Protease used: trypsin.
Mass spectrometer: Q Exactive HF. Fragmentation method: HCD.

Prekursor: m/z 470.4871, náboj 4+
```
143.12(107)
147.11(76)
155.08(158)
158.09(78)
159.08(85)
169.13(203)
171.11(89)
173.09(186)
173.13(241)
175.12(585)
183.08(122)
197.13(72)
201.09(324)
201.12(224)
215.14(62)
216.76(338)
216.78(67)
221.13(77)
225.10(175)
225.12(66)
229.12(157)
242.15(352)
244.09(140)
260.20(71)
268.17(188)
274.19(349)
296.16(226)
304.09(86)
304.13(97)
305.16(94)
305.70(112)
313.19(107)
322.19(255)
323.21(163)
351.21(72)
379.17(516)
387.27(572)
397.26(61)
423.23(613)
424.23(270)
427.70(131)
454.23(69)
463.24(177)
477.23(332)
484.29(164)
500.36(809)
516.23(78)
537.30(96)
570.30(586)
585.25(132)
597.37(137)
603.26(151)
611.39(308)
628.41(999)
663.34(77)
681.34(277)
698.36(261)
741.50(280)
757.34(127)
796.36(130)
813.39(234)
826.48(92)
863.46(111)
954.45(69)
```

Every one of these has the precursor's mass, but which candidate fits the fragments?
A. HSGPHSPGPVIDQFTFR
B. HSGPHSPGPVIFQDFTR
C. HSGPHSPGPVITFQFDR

Option: A; peptide: HSGPHSPGPVIDQFTFR. Matching b and y ions: 13 for A, 10 for B and 9 for C.

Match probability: 99%
Ion assignments: 158.09: y1-NH3, 175.12: y1, 225.10: b2, 305.16: y2-NH3, 322.19: y2, 351.21: int(PGPV), 379.17: b4, 423.23: y3, 427.70: b9^2+, 477.23: b10^2+, 516.23: b5, 570.30: y4, 585.25: b6-H2O, 603.26: b6, 681.34: y5-NH3, 698.36: y5, 757.34: b8, 796.36: y6-NH3, 813.39: y6
Likely interfering peptide: EAIQLIVR (2+, m/z 471.29): 201.09: b2, 274.19: y2, 387.27: y3, 500.36: y4, 628.41: y5, 741.50: y6